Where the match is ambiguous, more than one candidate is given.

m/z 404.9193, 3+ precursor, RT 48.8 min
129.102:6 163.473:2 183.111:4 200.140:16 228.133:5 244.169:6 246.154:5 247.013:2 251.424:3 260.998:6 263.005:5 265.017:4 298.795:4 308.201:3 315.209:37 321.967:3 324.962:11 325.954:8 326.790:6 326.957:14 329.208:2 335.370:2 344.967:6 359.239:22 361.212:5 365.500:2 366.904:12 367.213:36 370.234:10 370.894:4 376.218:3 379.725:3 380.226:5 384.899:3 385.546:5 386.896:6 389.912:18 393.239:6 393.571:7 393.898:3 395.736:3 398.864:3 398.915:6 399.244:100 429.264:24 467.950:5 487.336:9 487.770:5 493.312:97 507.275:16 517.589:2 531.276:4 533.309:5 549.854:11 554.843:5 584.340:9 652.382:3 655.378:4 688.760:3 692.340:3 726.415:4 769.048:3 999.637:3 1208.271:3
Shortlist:
* NLKVEAAKIAR | very strong, 99%
Mass error: +0.9 ppm | Intensity explained: 58% | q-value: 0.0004 | Protein match: Rho GTPase-activating protein 25 (ARHGAP25, P42331) | Residues: 12-22 | Organism: Homo sapiens | Observed mass: 1211.736 Da
Annotated peaks:
129.102 6 unassigned
163.473 2 unassigned
183.111 4 unassigned
200.140 16 a2
228.133 5 b2
244.169 6 y4++
246.154 5 y2
247.013 2 unassigned
251.424 3 unassigned
260.998 6 unassigned
263.005 5 unassigned
265.017 4 unassigned
298.795 4 unassigned
308.201 3 unassigned
315.209 37 y6++
321.967 3 unassigned
324.962 11 unassigned
325.954 8 unassigned
326.790 6 unassigned
326.957 14 unassigned
329.208 2 y9+++
335.370 2 unassigned
344.967 6 unassigned
359.239 22 y3
361.212 5 unassigned
365.500 2 unassigned
366.904 12 y10+++
367.213 36 unassigned
370.234 10 unassigned
370.894 4 unassigned
376.218 3 unassigned
379.725 3 y7++
380.226 5 unassigned
384.899 3 unassigned
385.546 5 unassigned
386.896 6 unassigned
389.912 18 unassigned
393.239 6 unassigned
393.571 7 unassigned
393.898 3 unassigned
395.736 3 unassigned
398.864 3 unassigned
398.915 6 precursor-H2O+++
399.244 100 precursor-NH3+++
429.264 24 y8++
467.950 5 unassigned
487.336 9 y4
487.770 5 unassigned
493.312 97 y9++
507.275 16 unassigned
517.589 2 unassigned
531.276 4 unassigned
533.309 5 unassigned
549.854 11 y10++
554.843 5 unassigned
584.340 9 b5
652.382 3 unassigned
655.378 4 b6
688.760 3 unassigned
692.340 3 unassigned
726.415 4 b7
769.048 3 unassigned
999.637 3 unassigned
1208.271 3 unassigned

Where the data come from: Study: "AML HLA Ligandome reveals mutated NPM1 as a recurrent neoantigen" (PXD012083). The sample was sourced from Homo sapiens. The peptides went into the measurement without being digested by a protease. Fragmented by CID.